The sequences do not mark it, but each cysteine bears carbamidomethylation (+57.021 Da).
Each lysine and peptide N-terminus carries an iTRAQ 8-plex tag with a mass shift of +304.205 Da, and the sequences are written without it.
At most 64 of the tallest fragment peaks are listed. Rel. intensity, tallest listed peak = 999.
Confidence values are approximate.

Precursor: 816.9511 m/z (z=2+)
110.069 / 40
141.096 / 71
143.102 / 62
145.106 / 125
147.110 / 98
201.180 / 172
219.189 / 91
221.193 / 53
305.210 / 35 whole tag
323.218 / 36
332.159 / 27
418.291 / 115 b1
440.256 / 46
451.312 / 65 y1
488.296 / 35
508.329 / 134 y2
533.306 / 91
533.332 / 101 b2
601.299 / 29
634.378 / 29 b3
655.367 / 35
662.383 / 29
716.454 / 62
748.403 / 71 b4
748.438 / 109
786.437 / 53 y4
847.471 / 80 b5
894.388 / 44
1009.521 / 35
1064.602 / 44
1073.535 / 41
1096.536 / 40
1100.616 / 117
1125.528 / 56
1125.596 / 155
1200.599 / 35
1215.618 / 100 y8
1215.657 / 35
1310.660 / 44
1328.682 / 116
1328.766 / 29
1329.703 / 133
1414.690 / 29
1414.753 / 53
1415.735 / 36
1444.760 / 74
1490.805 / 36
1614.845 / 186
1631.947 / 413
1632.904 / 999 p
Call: LDTNVYDGK (confidence 90%)
PTMs: only the fixed ones
Elemental formula: C58[13C]14H117N17[15N]2O23
Calculated monoisotopic mass: 1631.8980 Da
Explained intensity: 38%
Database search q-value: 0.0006
Observed mass: 1631.888 Da
Order taken from the database: Y6-D7

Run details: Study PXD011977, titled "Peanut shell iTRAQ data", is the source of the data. The sample was sourced from Arachis hypogaea. The sample: run type: fraction series; material: shell; extract: high-pH reversed-phase peptide fraction; itraq channels: mixed treatment conditions. The proteins were cleaved with trypsin. Instrument | TripleTOF 5600.